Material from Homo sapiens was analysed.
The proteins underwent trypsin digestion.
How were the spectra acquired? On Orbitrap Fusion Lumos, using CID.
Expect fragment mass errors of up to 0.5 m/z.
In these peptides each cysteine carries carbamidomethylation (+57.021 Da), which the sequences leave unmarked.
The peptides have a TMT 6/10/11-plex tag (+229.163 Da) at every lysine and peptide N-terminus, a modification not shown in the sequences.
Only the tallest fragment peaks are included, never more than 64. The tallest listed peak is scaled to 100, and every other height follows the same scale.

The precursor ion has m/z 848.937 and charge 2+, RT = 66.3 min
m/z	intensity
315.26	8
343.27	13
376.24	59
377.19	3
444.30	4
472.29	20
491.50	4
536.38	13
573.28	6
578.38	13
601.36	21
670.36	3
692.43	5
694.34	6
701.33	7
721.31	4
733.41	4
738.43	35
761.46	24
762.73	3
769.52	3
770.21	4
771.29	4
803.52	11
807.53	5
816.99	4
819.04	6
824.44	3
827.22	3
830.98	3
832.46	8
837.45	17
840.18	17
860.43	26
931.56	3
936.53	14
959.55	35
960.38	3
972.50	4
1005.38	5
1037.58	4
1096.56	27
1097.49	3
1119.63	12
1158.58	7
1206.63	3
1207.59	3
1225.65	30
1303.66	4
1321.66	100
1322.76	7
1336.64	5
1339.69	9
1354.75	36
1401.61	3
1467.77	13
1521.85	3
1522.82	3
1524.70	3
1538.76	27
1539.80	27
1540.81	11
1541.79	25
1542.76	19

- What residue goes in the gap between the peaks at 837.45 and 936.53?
  The interval measures 99.08 and matches valine (V), residue mass 99.07.

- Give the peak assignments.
  376.24 is y(1), 578.38 is y(3), 738.43 is y(4), 837.45 is y(5), 936.53 is y(6), 1096.56 is y(7), 1225.65 is y(8), 1354.75 is y(9), 343.27 is b(1), 472.29 is b(2), 601.36 is b(3), 761.46 is b(4), 860.43 is b(5), 959.55 is b(6), 1119.63 is b(7), 1206.63 is b(8), 1321.66 is b(9), 721.31 is y(4)-NH3, 1207.59 is y(8)-H2O, 1336.64 is y(9)-H2O, 1303.66 is b(9)-H2O, 315.26 is a(1), 444.30 is a(2), 573.28 is a(3), 733.41 is a(4), 832.46 is a(5), 931.56 is a(6), 840.18 is prec-H2O++, 377.19 is y(1) iso1, 960.38 is b(6) iso1, 1097.49 is y(7) iso1, 1322.76 is b(9) iso1

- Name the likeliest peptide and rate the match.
  IEECVVCSDK - firm